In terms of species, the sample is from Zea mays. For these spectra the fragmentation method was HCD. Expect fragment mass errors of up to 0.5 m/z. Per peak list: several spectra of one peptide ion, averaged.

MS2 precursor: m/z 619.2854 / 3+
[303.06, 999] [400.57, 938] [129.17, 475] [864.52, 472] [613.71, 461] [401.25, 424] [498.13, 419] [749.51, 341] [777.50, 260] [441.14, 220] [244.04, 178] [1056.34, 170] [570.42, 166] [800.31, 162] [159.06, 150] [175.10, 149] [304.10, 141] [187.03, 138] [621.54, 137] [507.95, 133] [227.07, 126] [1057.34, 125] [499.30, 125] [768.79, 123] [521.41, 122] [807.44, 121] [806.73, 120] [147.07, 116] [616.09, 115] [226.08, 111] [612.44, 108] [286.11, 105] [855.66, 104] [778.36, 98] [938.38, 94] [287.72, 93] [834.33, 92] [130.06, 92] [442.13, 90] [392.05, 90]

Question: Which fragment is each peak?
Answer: 303.06 is y2, 400.57 is y6++, 864.52 is y15++, 749.51 is y13++, 777.50 is b14++, 244.04 is b2, 1056.34 is b10, 800.31 is y6, 175.10 is y1, 507.95 is y8++, 227.07 is b2-NH3, 1057.34 is b10 iso1, 768.79 is b14-NH3++ or b14-H2O++, 806.73 is y14++, 616.09 is b6, 226.08 is b2-H2O, 286.11 is y2-NH3, 287.72 is y4++

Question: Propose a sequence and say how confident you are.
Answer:
  KDDGAEPEVDPERDQR (confidence 0.99)